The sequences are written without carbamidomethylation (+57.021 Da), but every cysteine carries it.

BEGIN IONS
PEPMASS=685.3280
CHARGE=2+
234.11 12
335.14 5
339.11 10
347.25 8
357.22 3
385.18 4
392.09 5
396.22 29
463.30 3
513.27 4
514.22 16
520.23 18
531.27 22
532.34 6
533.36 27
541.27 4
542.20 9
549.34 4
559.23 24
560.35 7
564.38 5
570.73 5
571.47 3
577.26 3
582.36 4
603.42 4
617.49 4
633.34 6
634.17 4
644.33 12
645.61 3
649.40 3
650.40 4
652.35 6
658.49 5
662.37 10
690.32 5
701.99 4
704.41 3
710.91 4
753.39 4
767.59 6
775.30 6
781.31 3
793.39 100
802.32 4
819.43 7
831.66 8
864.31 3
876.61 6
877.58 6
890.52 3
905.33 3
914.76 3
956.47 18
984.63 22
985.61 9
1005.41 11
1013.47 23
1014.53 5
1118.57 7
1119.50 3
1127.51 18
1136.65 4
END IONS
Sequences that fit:
1) ELNGYMEWISK [99%]
Elemental formula: C62H92N14O19S
Share of listed intensity explained: 58%
Bond coverage: 8 of 10
Measured neutral mass: 1368.641 Da
Order not fixed by the main ion series: E1-L2, S10-K11
Fragment ions: 234.11 (y2), 347.25 (y3), 533.36 (y4), 662.37 (y5), 793.39 (y6), 956.47 (y7), 1013.47 (y8), 1127.51 (y9), 564.38 (y9++), 357.22 (b3), 577.26 (b5), 1136.65 (b9), 644.33 (y5-H2O), 775.30 (y6-H2O), 339.11 (b3-H2O), 396.22 (b4-H2O), 559.23 (b5-H2O), 690.32 (b6-H2O), 819.43 (b7-H2O), 1005.41 (b8-H2O), 1118.57 (b9-H2O), 1014.53 (y8 iso1)

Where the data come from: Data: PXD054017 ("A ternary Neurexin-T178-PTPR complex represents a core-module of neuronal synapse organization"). The study's record names Mus musculus and Rattus norvegicus. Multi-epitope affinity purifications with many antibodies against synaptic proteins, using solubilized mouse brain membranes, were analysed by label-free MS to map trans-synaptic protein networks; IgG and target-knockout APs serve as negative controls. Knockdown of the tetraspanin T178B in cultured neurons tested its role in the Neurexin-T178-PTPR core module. Experimental condition: material: brain membrane fraction; treatment: affinity purification with anti-NRX1A; method: Orbitrap Elite, CID top10. The proteins underwent trypsin digestion. Fragment tolerance: 0.5 m/z.